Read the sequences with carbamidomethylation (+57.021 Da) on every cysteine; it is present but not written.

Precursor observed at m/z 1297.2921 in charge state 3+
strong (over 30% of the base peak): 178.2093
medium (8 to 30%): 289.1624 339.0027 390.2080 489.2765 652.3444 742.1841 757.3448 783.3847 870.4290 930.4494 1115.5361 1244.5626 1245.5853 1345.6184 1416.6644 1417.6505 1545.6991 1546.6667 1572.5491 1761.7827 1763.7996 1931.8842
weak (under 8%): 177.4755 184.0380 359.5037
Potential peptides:
- NAEENKAIQDVAKDTAFLGITDEATEGQFMYVTGGR | high
Modifications: none | Molecular formula: C167H261N45O60S | Calculated monoisotopic mass: 3888.8476 Da | Precursor error: +1.8 ppm | Share of listed intensity explained: 51% | Order not shown by the fragments: N1-A7, Q9-L18, G19-I20, T21-D22, G27-Q28, G34-R36
Peak assignments: 289.1624 (y3), 390.2080 (y4), 489.2765 (y5), 652.3444 (y6), 783.3847 (y7), 930.4494 (y8), 1115.5361 (y10), 1244.5626 (y11), 1345.6184 (y12), 1416.6644 (y13), 1545.6991 (y14), 1761.7827 (y16), 1931.8842 (y18), 757.3448 (b7), 870.4290 (b8)

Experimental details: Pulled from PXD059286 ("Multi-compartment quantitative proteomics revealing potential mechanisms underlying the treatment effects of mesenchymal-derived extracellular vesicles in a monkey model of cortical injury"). Sample source (organism): Macaca mulatta. The sample: material: depleted plasma; health: cortical injury of primary motor cortex; time: 14 days after injury (before second infusion). Digestion was done with trypsin. Instrument: Orbitrap Fusion Lumos; fragmentation: HCD.